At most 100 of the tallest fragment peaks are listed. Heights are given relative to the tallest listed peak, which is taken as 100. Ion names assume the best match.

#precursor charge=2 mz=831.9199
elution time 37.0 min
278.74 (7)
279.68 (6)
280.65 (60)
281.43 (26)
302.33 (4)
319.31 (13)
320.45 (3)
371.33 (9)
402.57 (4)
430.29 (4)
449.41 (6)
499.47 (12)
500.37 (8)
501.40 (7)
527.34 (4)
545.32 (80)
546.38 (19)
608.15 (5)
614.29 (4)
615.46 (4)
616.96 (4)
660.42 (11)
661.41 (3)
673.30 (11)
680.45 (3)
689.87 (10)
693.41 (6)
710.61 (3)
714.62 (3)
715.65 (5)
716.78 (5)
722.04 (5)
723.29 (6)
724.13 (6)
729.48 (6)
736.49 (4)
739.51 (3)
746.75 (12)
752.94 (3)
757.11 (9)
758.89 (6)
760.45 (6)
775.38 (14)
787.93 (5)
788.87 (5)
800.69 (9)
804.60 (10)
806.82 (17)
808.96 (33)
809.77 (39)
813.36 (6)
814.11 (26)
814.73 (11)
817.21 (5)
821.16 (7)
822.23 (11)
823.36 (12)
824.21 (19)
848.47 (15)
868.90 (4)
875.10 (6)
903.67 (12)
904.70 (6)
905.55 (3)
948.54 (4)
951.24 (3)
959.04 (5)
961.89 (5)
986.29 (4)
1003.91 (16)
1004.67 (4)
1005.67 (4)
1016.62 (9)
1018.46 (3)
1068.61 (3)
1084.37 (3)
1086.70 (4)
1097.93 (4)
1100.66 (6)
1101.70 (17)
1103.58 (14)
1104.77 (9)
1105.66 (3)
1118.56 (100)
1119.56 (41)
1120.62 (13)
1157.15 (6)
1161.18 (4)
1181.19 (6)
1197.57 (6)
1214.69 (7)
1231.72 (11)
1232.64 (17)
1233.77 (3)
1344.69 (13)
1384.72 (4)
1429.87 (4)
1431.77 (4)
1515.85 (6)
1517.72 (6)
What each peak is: y5+ at 545.32 | y6+ at 660.42 | y7+ at 775.38 | y8+ at 903.67 | y9+ at 1016.62 | y10+ at 1103.58 | y11+ at 1231.72 | y12+ at 1344.69 | y13++ at 746.75 | b3+ at 319.31 | b7+ at 760.45 | b10+ at 1118.56 | b13+ at 1429.87 | y4-H2O+ at 430.29 | y5-H2O+ at 527.34 | y11-NH3+ at 1214.69 | b10-H2O+ at 1100.66 | b11-H2O+ at 1197.57 | y5+ isotope at 546.38 | y6+ isotope at 661.41 | y8+ isotope at 904.70 | y10+ isotope at 1104.77 | b10+ isotope at 1119.56
Peptide: NGFIQSLKDDPS[Formyl]VSK (possible, 55%); alternatively NGFIQSLKDDPSVS[Formyl]K (unlikely, 30%); alternatively none of these (unlikely, 15%)
Positional isomers that this scan does not fully resolve.
Source protein: Immunoglobulin G-binding protein A (spa, P38507) | Taxon: Staphylococcus aureus

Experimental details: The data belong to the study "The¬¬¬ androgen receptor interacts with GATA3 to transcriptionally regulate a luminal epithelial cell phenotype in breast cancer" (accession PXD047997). The material is from Homo sapiens. Sample details: material: breast cancer cell line chromatin; extract: chromatin immunoprecipitation (RIME). The digesting enzyme was trypsin. Which instrument and fragmentation? LTQ Orbitrap Velos and CID. MS2 resolution: low (0.5 m/z tolerance).